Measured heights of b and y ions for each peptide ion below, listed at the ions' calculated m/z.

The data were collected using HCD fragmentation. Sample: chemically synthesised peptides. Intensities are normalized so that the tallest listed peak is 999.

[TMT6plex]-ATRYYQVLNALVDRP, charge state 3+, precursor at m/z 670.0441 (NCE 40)
116.071	100	y1
272.172	390	y2
279.682	90	b3++
300.179	20	y5++
301.207	30	b1
361.213	20	b4++
387.199	30	y3
402.255	30	b2
442.745	20	b5++
486.267	70	y4
506.774	170	b6++
556.309	140	b7++
599.351	100	y5
612.851	100	b8++
669.872	320	b9++
670.388	999	y6
705.391	290	b10++
761.933	60	b11++
784.431	140	y7
811.467	10	b12++
854.462	10	y14++
868.980	30	b13++
884.483	20	b5
897.515	100	y8
1012.541	30	b6
1111.610	20	b7
1124.642	20	y10
1224.694	20	b8
1287.706	10	y11
1409.774	10	b10

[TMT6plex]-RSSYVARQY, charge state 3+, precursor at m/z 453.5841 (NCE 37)
182.081	380	y1
193.639	220	b1++
237.155	90	b2++
280.671	130	b3++
362.203	300	b4++
411.737	519	b5++
447.256	509	b6++
466.241	300	y3
525.306	500	b7++
537.278	929	y4
636.346	999	y5
723.399	210	b4
799.410	290	y6
822.467	130	b5
886.442	150	y7
893.504	150	b6
973.474	210	y8

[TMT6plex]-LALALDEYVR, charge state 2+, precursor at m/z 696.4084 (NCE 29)
175.119	310	y1
274.187	20	y2
343.254	360	b1
414.291	240	b2
437.251	250	y3
527.375	210	b3
566.293	999	y4
598.413	180	b4
681.320	30	y5
711.497	150	b5
794.404	80	y6
826.524	909	b6
865.441	190	y7
955.566	420	b7
978.525	220	y8
1049.563	460	y9
1118.630	230	b8
1217.698	190	b9

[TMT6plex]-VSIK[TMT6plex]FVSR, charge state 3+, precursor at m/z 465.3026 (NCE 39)
175.119	749	y1
262.151	80	y2
329.239	190	b1
361.219	60	y3
416.271	170	b2
433.276	60	y5++
443.810	999	b4++
489.819	70	y6++
508.288	80	y4
517.344	659	b5++
529.355	60	b3
533.335	430	y7++
566.878	340	b6++
610.394	340	b7++
978.630	10	y6
1065.662	50	y7

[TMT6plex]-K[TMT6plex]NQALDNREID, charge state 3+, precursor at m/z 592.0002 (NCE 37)
134.045	57	y1
247.129	57	y2
294.218	143	b1++
351.239	143	b2++
415.268	342	b3++
450.787	342	b4++
507.329	228	b5++
532.273	29	y4
564.843	999	b6++
621.864	114	b7++
646.315	514	y5
761.342	29	y6
874.427	57	y7
945.464	57	y8

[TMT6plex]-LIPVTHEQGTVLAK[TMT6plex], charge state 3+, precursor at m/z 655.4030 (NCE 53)
343.254	999	b1
376.276	160	y1
445.787	10	b6++
447.313	140	y2
456.338	819	b2
553.391	50	b3
560.397	60	y3
652.460	130	b4
659.465	20	y4
753.507	90	b5

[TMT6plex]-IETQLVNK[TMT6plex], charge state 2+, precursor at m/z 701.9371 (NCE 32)
343.254	749	b1
376.276	999	y1
472.297	480	b2
490.319	450	y2
573.345	150	b3
589.387	320	y3
814.487	360	b5
830.530	160	y5
913.556	230	b6
931.577	340	y6
1027.599	230	b7
1060.620	619	y7

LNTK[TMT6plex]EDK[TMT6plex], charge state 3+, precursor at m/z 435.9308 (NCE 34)
228.134	180	b2
246.155	20	y2++
329.182	30	b3
376.276	380	y1
489.305	470	y4++
491.303	310	y2
539.829	999	y5++
596.851	519	y6++
620.345	410	y3

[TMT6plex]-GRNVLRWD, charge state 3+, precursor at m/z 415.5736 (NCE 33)
134.045	295	y1
222.150	720	b2++
279.172	360	b3++
287.192	131	b1
320.124	196	y2
328.706	409	b4++
385.248	442	b5++
463.298	409	b6++
476.225	589	y3
557.336	49	b3
589.309	999	y4
688.378	328	y5
769.488	33	b5
802.421	213	y6

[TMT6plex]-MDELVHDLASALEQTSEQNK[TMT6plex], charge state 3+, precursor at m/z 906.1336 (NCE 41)
361.211	20	b1
376.276	260	y1
476.238	130	b2
477.749	190	b6++
490.319	160	y2
535.263	999	b7++
591.805	190	b8++
605.280	270	b3
618.377	110	y3
627.323	130	b9++
670.840	50	b10++
706.358	10	b11++
718.364	490	b4
747.420	70	y4
817.433	619	b5
834.452	120	y5
935.500	100	y6
954.492	30	b6
1063.558	60	y7
1069.519	70	b7
1192.601	40	y8
1305.685	20	y9

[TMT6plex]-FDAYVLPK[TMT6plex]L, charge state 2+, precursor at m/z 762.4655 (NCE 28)
377.239	180	b1
489.360	30	y2
492.266	639	b2
563.303	210	b3
586.413	999	y3
696.918	569	b8++
699.497	430	y4
726.366	290	b4
798.565	270	y5
825.434	460	b5
938.518	629	b6
961.628	150	y6
1032.666	370	y7
1147.692	150	y8

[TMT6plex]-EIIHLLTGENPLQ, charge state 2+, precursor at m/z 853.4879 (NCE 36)
147.076	412	y1
260.160	237	y2
357.213	587	y3
359.213	200	b1
471.256	62	y4
472.297	425	b2
474.808	425	b6++
525.331	287	b7++
553.842	250	b8++
585.381	862	b3
618.363	474	b9++
675.385	775	b10++
722.440	999	b4
723.911	212	b11++
780.453	12	b12++
835.524	650	b5
948.608	325	b6
1049.656	50	b7
1106.677	37	b8
1235.720	75	b9
1349.763	112	b10

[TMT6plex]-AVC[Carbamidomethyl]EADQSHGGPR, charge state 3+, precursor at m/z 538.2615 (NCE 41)
175.119	110	y1
262.140	420	y5++
272.172	60	y2
301.207	390	b1
305.656	110	y6++
329.193	150	y3
386.215	999	y4
400.276	879	b2
462.718	30	y9++
523.274	490	y5
560.306	659	b3
607.254	20	y11++
610.306	509	y6
689.349	769	b4
738.364	240	y7
760.386	180	b5
853.391	240	y8
875.413	490	b6
924.428	120	y9
1003.472	90	b7
1053.471	40	y10
1090.504	60	b8
1213.501	40	y11

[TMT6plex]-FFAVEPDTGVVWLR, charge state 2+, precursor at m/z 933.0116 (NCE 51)
175.119	589	y1
288.203	110	y2
377.239	999	b1
474.282	70	y3
524.307	779	b2
573.351	40	y4
595.344	669	b3
672.419	10	y5
694.413	260	b4
729.441	30	y6
823.455	220	b5
830.488	100	y7
1035.535	30	b7
1042.568	20	y9